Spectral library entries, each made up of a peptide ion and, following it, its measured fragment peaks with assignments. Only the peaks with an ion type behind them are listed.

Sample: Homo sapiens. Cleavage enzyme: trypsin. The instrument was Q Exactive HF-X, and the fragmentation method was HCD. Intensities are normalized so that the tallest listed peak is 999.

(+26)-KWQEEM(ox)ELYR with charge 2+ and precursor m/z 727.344
127.123 188 a1
136.075 72 immonium Y
155.118 399 b1
158.095 42 y1-NH3
159.091 38 immonium W
175.119 131 y1
321.155 44 y2-NH3
338.182 33 y2
341.197 96 b2
451.259 89 y3
598.301 42 b4
663.342 93 y5-CH4SO
695.344 999 precursor-CH4SO++
718.827 320 precursor-NH3++
792.391 53 y6-CH4SO
838.383 41 y6-H2O
856.375 54 y6
921.431 113 y7-CH4SO
985.421 102 y7
1049.494 239 y8-CH4SO
1095.476 42 y8-H2O
1096.468 59 y8-NH3
1113.493 225 y8
1235.573 217 y9-CH4SO
1299.557 105 y9
Estimated probability: 85%